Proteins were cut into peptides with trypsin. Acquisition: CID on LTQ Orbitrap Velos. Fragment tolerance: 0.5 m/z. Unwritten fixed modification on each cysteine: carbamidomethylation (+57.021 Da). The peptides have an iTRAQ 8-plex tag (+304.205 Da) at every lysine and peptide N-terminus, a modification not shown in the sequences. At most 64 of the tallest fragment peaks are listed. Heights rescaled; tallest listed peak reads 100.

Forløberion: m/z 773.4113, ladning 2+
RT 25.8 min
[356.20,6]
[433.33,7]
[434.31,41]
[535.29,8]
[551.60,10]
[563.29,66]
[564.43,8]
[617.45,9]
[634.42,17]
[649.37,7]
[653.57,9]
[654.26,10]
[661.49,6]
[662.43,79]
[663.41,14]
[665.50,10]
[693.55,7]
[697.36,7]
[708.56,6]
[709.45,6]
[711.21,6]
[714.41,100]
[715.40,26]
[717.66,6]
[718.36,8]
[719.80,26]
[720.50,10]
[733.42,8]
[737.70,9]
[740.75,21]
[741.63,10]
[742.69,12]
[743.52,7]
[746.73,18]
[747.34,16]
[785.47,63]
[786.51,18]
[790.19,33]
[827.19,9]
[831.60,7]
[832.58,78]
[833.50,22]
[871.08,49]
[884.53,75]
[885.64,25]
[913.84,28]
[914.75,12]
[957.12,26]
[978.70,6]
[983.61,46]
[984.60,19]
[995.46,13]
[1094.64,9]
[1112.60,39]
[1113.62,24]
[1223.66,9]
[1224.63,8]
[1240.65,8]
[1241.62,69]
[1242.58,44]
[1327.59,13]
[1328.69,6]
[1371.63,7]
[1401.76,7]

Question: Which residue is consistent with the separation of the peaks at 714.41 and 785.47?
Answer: The interval measures 71.06 and matches alanine (A), residue mass 71.04.

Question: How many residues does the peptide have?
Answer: Residue count: 13.

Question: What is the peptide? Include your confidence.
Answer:
1. EEVVAPGGAGAER	secure

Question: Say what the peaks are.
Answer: b1 at 434.31, a2 at 535.29, b2 at 563.29, b2 iso1 at 564.43, y7 at 617.45, a3 at 634.42, b3 at 662.43, b3 iso1 at 663.41, y8-NH3 at 697.36, y8 at 714.41, y8 iso1 at 715.40, a4 at 733.42, y9 at 785.47, y9 iso1 at 786.51, b5 at 832.58, b5 iso1 at 833.50, y10 at 884.53, y10 iso1 at 885.64, y11 at 983.61, y11 iso1 at 984.60, y12-H2O at 1094.64, y12 at 1112.60, y12 iso1 at 1113.62, b12 at 1371.63